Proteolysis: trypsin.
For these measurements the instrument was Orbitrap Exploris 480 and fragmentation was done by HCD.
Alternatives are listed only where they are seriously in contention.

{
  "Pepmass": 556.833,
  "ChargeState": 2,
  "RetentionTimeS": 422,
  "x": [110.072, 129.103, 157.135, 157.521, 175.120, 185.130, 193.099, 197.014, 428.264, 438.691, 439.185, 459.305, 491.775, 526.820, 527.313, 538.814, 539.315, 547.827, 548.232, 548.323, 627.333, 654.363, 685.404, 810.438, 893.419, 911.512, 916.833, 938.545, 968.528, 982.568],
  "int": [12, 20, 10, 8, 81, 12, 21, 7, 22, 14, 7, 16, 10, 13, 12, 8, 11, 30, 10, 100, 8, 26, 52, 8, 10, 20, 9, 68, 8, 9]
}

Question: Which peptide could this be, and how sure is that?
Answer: LASRPEVGKR 99%

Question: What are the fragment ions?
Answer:
157.14 a2
175.12 y1
185.13 b2
428.26 b4
459.31 y4
491.78 y9-NH3^2+
547.83 parent-H2O^2+
548.32 parent-NH3^2+
654.36 b6
685.40 y6
911.51 y8-NH3
938.55 b9

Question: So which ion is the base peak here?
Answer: Ion: parent-NH3^2+. m/z: 548.323. Corresponds to the whole peptide after loss of ammonia.

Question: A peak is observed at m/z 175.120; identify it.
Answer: The annotation at m/z 175.120 is y1, which stands for the last residue (R), charge 1+.

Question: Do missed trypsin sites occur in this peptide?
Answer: 1, located after K9.